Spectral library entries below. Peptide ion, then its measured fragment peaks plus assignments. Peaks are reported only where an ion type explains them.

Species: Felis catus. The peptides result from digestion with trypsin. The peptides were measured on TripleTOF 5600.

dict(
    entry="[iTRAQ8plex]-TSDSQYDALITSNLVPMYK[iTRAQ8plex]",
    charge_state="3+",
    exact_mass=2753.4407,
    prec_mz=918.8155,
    masses=[104.055, 136.076, 305.212, 406.256, 451.313, 608.310, 614.377, 695.350, 745.429, 823.401, 842.475, 941.542, 1101.513, 1172.539, 1285.619, 1398.719, 1813.880],
    heights=[33, 38, 66, 17, 95, 27, 29, 12, 14, 45, 100, 16, 51, 56, 14, 12, 14],
    ann=["M immonium", "Y immonium", "whole tag", "b1", "y1", "b3", "y2", "b4", "y3", "b5", "y4", "y5", "b7", "b8", "b9", "b10", "b14"]
)
Conf.: 99%

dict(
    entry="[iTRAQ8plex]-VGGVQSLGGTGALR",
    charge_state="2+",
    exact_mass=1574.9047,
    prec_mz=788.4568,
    masses=[158.093, 175.119, 271.178, 305.209, 376.284, 404.279, 416.270, 461.299, 518.321, 589.394, 614.313, 617.405, 631.354, 744.443, 745.458, 832.476, 942.494, 959.522, 1058.583, 1115.616, 1172.630, 1271.701, 1575.907],
    heights=[1, 5, 1, 4, 4, 18, 1, 4, 4, 2, 1, 2, 4, 1, 1, 3, 1, 3, 3, 4, 31, 14, 100],
    ann=["y1-NH3", "y1", "y2-NH3", "whole tag", "a1", "b1", "y4", "b2", "b3", "a4", "y7-NH3", "b4", "y7", "y8", "b5", "b6", "y10-NH3", "y10", "y11", "y12", "y13", "b12-NH3", "parent"]
)
Conf.: 99%

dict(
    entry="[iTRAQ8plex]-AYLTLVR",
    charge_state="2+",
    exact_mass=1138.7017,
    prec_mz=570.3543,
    masses=[136.076, 158.093, 175.119, 257.162, 274.187, 305.209, 370.243, 376.247, 387.271, 488.321, 511.315, 539.307, 601.402, 652.391, 735.441, 753.449, 764.461, 866.525],
    heights=[22, 20, 100, 25, 12, 30, 13, 80, 11, 26, 15, 38, 20, 38, 26, 19, 70, 14],
    ann=["Y immonium", "y1-NH3", "y1", "y2-NH3", "y2", "whole tag", "y3-NH3", "b1", "y3", "y4", "a2", "b2", "y5", "b3", "b4-H2O", "b4", "y6", "b5"]
)
Conf.: 99%